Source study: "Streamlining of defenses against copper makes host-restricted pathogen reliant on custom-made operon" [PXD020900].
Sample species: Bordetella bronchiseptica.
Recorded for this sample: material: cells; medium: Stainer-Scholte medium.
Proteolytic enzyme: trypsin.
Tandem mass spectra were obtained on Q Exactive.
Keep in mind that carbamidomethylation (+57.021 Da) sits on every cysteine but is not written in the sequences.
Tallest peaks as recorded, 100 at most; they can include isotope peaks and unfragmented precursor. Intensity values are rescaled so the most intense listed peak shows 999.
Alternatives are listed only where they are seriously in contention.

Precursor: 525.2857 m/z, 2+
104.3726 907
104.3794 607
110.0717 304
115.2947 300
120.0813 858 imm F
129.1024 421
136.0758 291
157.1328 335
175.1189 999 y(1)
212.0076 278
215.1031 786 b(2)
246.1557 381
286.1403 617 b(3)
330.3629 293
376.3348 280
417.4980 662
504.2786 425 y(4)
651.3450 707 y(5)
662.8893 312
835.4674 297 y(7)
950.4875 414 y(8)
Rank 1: VDALFSLER - 99%
Modifications: none; Chemical formula: C47H76N12O15; Explained intensity: 49%; Bond coverage: 6 of 8; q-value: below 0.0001; From protein: Aminodeoxychorismate synthase, component I (pabB, A0ABR4RA25); Taxon: Bordetella bronchiseptica; Neutral mass: 1048.557 Da